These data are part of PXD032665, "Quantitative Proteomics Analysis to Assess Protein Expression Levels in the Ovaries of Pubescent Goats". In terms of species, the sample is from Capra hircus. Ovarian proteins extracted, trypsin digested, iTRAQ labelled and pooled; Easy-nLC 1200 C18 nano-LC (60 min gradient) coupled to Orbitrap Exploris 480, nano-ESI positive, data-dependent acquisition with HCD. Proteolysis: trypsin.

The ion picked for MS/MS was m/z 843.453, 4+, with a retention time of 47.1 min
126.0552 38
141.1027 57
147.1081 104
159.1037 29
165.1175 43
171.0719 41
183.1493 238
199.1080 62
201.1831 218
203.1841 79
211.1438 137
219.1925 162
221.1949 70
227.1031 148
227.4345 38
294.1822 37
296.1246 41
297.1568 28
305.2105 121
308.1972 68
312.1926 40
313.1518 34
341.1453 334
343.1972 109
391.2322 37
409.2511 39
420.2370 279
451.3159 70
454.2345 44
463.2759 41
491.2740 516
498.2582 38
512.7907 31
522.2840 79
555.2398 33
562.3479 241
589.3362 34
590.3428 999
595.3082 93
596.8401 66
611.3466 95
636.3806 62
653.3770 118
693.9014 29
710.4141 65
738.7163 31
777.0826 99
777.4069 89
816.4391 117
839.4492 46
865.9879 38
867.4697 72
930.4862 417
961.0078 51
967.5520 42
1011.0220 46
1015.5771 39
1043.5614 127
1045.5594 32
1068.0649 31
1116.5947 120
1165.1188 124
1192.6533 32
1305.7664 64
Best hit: [iTRAQ8plex]-DAVPENLPPLTADFAEDK[iTRAQ8plex]EVC[Carbamidomethyl]K[iTRAQ8plex] - almost certain
Modified residues: an iTRAQ 8-plex tag on the N-terminus, an iTRAQ 8-plex tag on K18, carbamidomethylation on C21 and an iTRAQ 8-plex tag on K22 | Calculated mass: 3369.7894 Da | Share of listed intensity explained: 65% | Measured neutral mass: 3369.783 Da | Order not fixed by the main ion series: P4-E5, P8-L10, T11-D13, F14-D17
Ion assignments: LP-CO internal 183.1493; PE-CO internal 199.1080; LP internal 211.1438; PE internal 227.1031; PLT-H2O internal 294.1822; whole tag 305.2105; LPP internal 308.1972; PLT internal 312.1926; PEN internal 341.1453; b1 420.2370; y1 451.3159; a2 463.2759; b2 491.2740; a3 562.3479; b3 590.3428; PPLTAD internal 595.3082; y2 611.3466; y5^2+ 636.3806; y3 710.4141; b5 816.4391; y4 839.4492; y9^2+ 867.4697; b6 930.4862; y12^2+ 1011.0220; b7 1043.5614